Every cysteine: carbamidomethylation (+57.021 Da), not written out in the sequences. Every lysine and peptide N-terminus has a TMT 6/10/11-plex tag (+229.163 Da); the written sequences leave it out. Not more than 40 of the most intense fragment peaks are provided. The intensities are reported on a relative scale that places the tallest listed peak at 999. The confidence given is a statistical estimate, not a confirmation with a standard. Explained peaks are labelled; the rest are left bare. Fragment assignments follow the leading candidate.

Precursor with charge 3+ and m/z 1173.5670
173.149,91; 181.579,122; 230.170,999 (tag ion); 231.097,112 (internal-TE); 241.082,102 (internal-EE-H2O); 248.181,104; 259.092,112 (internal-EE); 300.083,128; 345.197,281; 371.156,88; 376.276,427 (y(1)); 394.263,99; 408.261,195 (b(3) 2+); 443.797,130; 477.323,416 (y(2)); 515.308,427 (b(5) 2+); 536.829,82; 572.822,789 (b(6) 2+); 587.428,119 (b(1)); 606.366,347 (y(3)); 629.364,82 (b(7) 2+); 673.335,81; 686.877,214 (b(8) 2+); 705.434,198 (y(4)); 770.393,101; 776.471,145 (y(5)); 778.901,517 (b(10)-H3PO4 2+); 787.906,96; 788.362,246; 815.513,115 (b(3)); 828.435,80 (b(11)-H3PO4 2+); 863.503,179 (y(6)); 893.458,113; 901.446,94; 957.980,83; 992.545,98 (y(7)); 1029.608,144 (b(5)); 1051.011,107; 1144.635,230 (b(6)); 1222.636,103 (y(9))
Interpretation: KNNVDDLDS[Phospho]DVEEADVTEESAVETK
Probability correct: 0.99
Competing matches: n/a
Mods: phosphorylation on S9; Chemical formula: C135[13C]12H240N32[15N]3O61P; Calculated mass: 3517.6805 Da; Error: -0.4 ppm; Explained intensity: 75%; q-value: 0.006; Protein match: Early transcribed membrane protein 5 (PF3D7_0532100, A0A5K1K7X4); Protein positions: 144-168; Observed mass: 3517.679 Da; Specificity: one end was not made by the enzyme; Order not fixed by the main ion series: V4-D5, S9-V16, T17-E18

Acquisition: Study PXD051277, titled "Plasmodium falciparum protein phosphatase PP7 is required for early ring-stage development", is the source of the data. The sample originates from Plasmodium falciparum 3D7. Saponin-lysed schizont pellets, urea lysis, LysC/trypsin digestion, TMT10plex labelling and pooling, SMOAC (TiO2 then Fe-NTA) phosphopeptide enrichment, basic reversed-phase fractionation; Orbitrap Eclipse with HCD MS2 or SPS-MS3 acquisition. The digesting enzyme was trypsin. Spectra were recorded on Orbitrap Eclipse using HCD fragmentation.